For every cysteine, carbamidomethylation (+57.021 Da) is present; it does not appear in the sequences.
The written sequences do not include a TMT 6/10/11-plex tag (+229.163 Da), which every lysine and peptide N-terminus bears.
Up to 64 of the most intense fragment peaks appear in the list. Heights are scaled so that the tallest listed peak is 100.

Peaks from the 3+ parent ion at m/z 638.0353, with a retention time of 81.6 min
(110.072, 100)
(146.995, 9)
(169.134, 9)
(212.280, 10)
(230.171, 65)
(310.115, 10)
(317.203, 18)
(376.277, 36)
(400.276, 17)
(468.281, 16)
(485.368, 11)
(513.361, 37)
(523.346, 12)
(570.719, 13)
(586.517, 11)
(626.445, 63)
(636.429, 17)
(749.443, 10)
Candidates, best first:
#1 IGILHGDVEEMLK	99%
Modified residues: only the fixed ones
Calculated monoisotopic mass: 1911.0905 Da
Precursor error: -3.4 ppm
Matched intensity: 79%
Cleavages seen: 6 of 12
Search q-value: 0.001
From protein: Xaa-Pro dipeptidase (pepd, Q7SXT5)
Position in protein: 345-357
Protein's organism: Danio rerio
Measured neutral mass: 1911.084 Da
Order not fixed by the main ion series: I1-G2, H5-D7, V8-E9, E10-L12
Peaks accounted for: 110.07 -> imm(H), 230.17 -> tag ion, 310.12 -> internal HGD, 376.28 -> y1, 400.28 -> b2, 468.28 -> b7²⁺, 485.37 -> a3, 513.36 -> b3, 626.45 -> b4, 749.44 -> y4

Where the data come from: The sample comes from Danio rerio. Experimental condition: material: liver; time: 21 days exposure. The sample was digested using trypsin. The mass spectrometer used for acquisition was Q Exactive.